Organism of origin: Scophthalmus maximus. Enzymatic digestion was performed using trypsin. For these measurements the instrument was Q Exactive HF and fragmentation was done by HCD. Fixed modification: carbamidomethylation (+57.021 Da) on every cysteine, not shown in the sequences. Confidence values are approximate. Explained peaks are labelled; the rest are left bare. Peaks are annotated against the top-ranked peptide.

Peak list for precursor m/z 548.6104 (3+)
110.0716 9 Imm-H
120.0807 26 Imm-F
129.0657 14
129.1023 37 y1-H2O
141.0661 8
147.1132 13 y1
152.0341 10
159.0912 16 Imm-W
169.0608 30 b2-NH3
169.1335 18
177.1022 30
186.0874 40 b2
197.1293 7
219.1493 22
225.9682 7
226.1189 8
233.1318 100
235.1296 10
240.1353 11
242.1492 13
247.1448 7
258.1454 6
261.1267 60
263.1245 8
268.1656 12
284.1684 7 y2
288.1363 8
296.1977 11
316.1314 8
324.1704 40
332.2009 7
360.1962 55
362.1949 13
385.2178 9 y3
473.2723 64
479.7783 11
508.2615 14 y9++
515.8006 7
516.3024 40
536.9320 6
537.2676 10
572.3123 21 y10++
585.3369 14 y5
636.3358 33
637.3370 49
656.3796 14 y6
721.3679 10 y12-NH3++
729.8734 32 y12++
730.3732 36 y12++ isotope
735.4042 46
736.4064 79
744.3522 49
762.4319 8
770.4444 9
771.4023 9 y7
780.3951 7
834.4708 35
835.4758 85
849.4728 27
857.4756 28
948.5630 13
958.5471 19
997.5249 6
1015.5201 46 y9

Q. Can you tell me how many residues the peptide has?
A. Residue count: 14.

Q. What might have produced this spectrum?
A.
1. GQWEKPFDASLTHK - 0.99
Looks chimeric with: M[Oxidation]LVVYPQTK [z=2] - 261.1267: b2 | 360.1962: b3 | 473.2723: y4 | 636.3358: y5 | 735.4042: y6 | 834.4708: y7